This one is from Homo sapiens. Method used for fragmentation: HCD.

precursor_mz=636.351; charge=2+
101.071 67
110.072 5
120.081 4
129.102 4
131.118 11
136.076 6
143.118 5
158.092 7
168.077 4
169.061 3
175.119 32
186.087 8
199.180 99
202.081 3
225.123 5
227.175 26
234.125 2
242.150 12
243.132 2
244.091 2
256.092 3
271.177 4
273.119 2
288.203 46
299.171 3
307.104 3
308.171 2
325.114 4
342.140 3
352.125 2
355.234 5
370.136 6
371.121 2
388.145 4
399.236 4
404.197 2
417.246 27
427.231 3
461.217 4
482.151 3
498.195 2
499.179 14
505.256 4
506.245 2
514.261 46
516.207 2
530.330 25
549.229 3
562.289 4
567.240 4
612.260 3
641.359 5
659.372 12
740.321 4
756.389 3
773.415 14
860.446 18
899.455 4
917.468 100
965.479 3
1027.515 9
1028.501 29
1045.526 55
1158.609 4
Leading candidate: LLQGSNEIEIR
Match confidence: 99%
Lower-ranked matches: none close
Modifications: none
Chemical formula: C54H94N16O19
Bond coverage: 10 of 10
Protein's organism: Homo sapiens
Observed mass: 1270.687 Da
Order not shown by the fragments: none
Fragment ions: 101.071: immonium Q, 158.092: y1-NH3, 175.119: y1, 186.087: int QG, 199.180: a2, 202.081: int SN, 225.123: int EI-H2O, 227.175: b2, 242.150: int LQ, 243.132: int EI, 244.091: int NE, 271.177: y2-NH3, 273.119: int QGS, 288.203: y2, 299.171: int LQG, 355.234: b3, 388.145: int GSNE, 399.236: y3-H2O, 417.246: y3, 514.261: y9-H2O 2+, 530.330: y4, 641.359: y5-H2O, 659.372: y5, 756.389: y6-NH3, 773.415: y6, 860.446: y7, 899.455: y8-H2O, 917.468: y8, 1027.515: y9-H2O, 1028.501: y9-NH3, 1045.526: y9, 1158.609: y10